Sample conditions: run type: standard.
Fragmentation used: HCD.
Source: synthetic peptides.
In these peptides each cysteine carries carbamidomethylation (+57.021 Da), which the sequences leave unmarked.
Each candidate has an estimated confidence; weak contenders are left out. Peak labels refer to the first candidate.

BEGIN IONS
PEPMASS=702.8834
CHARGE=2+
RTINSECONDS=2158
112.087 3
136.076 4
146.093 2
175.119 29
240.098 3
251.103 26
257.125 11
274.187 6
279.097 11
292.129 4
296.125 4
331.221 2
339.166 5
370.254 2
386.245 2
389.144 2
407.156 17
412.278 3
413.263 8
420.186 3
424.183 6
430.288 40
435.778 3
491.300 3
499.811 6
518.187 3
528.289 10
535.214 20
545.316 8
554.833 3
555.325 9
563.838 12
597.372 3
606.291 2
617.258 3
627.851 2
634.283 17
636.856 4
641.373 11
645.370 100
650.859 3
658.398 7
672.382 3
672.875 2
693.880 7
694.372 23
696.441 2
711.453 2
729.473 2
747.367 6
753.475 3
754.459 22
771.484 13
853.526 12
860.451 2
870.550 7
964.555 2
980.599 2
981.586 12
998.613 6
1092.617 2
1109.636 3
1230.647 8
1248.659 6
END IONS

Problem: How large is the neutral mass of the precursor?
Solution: First m/z − 1.00728, then × 2: 1403.752 Da.

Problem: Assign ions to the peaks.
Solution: 175.119 -> y1, 331.221 -> y2, 430.288 -> y3, 545.316 -> y4, 658.398 -> y5, 771.484 -> y6, 386.245 -> y6++, 870.550 -> y7, 435.778 -> y7++, 998.613 -> y8, 499.811 -> y8++, 563.838 -> y9++, 645.370 -> y10++, 279.097 -> b2, 407.156 -> b3, 535.214 -> b4, 634.283 -> b5, 747.367 -> b6, 860.451 -> b7, 1230.647 -> b10, 412.278 -> y3-H2O, 413.263 -> y3-NH3, 528.289 -> y4-NH3, 641.373 -> y5-NH3, 753.475 -> y6-H2O, 754.459 -> y6-NH3, 853.526 -> y7-NH3, 980.599 -> y8-H2O, 981.586 -> y8-NH3, 491.300 -> y8-NH3++, 1109.636 -> y9-NH3, 554.833 -> y9-H2O++, 555.325 -> y9-NH3++, 636.856 -> y10-NH3++, 389.144 -> b3-H2O, 518.187 -> b4-NH3, 617.258 -> b5-NH3, 251.103 -> a2, 606.291 -> a5, 693.880 -> precursor-H2O++, 694.372 -> precursor-NH3++, 257.125 -> int QQ, 292.129 -> int YQ, 420.186 -> int YQQ, 112.087 -> imm(R-NH3), 136.076 -> imm(Y)

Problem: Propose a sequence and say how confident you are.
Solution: DYQQVLLDVRR, 99%